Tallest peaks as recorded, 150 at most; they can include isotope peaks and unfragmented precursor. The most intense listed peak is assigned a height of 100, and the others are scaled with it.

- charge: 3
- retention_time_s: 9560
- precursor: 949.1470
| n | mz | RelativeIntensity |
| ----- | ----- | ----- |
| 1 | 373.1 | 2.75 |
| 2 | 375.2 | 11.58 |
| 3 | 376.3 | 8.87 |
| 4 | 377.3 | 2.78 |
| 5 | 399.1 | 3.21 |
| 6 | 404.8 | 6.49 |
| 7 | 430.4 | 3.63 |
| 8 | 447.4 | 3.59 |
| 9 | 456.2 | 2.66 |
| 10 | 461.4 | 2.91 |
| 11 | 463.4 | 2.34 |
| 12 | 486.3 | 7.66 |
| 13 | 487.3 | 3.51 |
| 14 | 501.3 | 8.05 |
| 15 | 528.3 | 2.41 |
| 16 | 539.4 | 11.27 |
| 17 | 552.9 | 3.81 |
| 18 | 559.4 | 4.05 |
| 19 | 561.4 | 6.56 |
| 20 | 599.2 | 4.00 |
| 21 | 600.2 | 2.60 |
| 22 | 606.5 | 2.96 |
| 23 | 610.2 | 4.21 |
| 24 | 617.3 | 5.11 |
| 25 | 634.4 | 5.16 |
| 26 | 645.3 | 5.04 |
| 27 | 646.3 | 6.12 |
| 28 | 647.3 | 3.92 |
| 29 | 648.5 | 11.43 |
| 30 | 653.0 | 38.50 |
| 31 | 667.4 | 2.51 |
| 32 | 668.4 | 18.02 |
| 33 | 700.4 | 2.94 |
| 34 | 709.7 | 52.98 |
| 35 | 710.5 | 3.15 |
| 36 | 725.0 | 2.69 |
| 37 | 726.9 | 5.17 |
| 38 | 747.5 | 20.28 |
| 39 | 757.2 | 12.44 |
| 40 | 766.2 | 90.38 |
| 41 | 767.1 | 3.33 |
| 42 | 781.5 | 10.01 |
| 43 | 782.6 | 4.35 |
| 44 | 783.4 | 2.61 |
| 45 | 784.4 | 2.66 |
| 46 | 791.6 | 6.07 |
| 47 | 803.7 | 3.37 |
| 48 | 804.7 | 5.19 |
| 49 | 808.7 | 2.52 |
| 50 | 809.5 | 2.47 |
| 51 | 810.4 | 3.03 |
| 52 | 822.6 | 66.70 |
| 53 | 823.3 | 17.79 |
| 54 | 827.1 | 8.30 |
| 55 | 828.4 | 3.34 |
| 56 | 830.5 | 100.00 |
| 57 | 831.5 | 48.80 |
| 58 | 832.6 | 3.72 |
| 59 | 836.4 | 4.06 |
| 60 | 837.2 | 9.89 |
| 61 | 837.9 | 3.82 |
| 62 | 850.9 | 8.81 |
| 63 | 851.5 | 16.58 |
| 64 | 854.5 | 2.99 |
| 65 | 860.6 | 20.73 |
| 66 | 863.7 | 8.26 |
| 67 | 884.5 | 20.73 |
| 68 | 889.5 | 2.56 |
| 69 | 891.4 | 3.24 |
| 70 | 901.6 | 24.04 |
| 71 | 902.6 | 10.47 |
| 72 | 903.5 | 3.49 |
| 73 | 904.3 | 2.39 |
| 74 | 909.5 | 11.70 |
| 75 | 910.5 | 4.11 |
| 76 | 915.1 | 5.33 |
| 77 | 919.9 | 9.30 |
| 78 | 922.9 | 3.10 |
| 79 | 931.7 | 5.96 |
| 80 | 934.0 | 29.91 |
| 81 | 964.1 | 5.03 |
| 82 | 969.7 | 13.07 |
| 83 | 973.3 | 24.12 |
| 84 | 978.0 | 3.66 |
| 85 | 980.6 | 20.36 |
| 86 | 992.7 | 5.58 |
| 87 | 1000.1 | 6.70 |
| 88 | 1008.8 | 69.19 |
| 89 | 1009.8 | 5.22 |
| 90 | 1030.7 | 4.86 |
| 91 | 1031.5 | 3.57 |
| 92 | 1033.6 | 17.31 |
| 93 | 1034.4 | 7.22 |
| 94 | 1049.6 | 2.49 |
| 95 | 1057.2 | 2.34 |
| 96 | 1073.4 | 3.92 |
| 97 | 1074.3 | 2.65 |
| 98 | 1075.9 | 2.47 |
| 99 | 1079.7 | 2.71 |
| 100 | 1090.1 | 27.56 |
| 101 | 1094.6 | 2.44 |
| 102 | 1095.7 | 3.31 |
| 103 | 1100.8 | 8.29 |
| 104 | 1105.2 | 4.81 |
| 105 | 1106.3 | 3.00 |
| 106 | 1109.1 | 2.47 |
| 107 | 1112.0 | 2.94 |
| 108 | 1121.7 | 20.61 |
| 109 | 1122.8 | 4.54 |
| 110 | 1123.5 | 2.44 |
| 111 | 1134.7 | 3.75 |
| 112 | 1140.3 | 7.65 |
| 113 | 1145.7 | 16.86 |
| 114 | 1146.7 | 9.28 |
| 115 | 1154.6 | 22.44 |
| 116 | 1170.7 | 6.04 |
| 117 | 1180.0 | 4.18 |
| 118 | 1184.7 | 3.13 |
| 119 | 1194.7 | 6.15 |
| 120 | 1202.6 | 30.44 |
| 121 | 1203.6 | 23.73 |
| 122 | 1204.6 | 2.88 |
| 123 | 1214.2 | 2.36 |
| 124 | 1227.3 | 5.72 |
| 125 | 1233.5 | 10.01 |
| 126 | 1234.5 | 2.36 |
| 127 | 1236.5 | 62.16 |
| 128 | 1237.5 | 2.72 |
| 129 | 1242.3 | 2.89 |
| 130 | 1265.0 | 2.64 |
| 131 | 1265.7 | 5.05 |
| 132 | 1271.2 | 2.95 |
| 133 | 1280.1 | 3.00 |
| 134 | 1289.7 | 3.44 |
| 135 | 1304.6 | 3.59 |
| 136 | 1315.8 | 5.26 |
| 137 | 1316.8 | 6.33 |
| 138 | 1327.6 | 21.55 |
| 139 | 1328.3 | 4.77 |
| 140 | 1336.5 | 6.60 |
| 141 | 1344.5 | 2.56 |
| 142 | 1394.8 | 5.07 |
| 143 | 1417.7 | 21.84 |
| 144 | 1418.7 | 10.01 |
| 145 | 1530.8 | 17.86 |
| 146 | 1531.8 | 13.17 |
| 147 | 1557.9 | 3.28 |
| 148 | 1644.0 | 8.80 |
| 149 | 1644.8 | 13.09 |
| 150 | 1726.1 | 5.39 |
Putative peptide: (+229.16)-AEADTDSDAQALLLGDEAPSSAISLR
Assignment confidence: 0.99
Competing matches: -
Mods: a TMT 6/10/11-plex tag on the N-terminus
Mass error: +0.0 ppm
Explained intensity: 53%
Bonds covered: 14 of 25
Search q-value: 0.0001
From protein: Aminopeptidase RNPEPL1 (RNPEPL1, Q9HAU8)
Precursor neutral mass: 2844.419 Da
Peak annotations: 375.2 -> y3+, 430.4 -> b2+, 501.3 -> b3+, 559.4 -> y5+, 646.3 -> y6+, 653.0 -> b11++, 709.7 -> b12++, 766.2 -> b13++, 822.6 -> b14++, 830.5 -> y8+, 831.5 -> y8+ isotope, 850.9 -> b15++, 884.5 -> y9-NH3+, 901.6 -> y9+, 902.6 -> y9+ isotope, 973.3 -> b17++, 1008.8 -> b18++, 1030.7 -> y10+, 1031.5 -> y10+ isotope, 1100.8 -> b20++, 1145.7 -> y11+, 1146.7 -> y11+ isotope, 1202.6 -> y12+, 1203.6 -> y12+ isotope, 1233.5 -> b10+, 1234.5 -> b10+ isotope, 1236.5 -> b23++, 1304.6 -> b11+, 1315.8 -> y13+, 1417.7 -> b12+, 1418.7 -> b12+ isotope, 1530.8 -> b13+, 1531.8 -> b13+ isotope, 1644.0 -> b14+

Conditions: The sample comes from Homo sapiens. The digestion used trypsin. Acquired on Orbitrap Fusion Lumos with CID. Fragment masses are of low resolution, good to about 0.5 m/z.